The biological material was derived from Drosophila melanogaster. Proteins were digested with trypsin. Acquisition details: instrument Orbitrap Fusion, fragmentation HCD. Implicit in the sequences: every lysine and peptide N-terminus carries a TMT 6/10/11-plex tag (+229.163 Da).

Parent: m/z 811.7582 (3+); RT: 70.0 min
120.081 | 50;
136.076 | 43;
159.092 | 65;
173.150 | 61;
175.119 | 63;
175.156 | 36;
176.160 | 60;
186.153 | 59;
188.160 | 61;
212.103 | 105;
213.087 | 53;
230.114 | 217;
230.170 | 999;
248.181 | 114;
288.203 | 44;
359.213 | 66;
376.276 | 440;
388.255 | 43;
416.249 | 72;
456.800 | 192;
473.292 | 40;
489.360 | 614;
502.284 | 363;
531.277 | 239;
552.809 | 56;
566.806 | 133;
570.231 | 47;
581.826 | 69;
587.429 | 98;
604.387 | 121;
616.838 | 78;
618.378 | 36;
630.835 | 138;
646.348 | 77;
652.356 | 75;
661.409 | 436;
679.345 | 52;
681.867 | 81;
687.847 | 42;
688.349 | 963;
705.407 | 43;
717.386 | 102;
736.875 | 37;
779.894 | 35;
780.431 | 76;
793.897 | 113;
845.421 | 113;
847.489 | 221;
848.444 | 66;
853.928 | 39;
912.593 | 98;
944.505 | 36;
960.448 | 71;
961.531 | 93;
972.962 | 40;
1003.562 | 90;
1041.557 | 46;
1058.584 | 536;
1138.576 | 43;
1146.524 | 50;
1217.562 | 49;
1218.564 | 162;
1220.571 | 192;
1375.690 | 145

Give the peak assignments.
230.170: tag ion, 688.349: b7 2+, 489.360: y2, 1058.584: y7, 376.276: y1, 661.409: y4, 502.284: b4 2+, 531.277: b2, 847.489: y5, 1375.690: b7, 630.835: b6 2+, 566.806: b5 2+, 604.387: y3, 793.897: b9 2+, 212.103: int. PN, 961.531: y6, 1003.562: b4, 416.249: b1, 159.092: imm. W, 213.087: int. DP, 679.345: b7-H2O 2+, 570.231: int. PNWGD, 1041.557: y7-NH3, 388.255: a1, 972.962: b12 2+, 473.292: int. DK, 736.875: b8 2+, 944.505: y6-NH3

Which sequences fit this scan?
WDKDEQDPNWGDLK, 0.99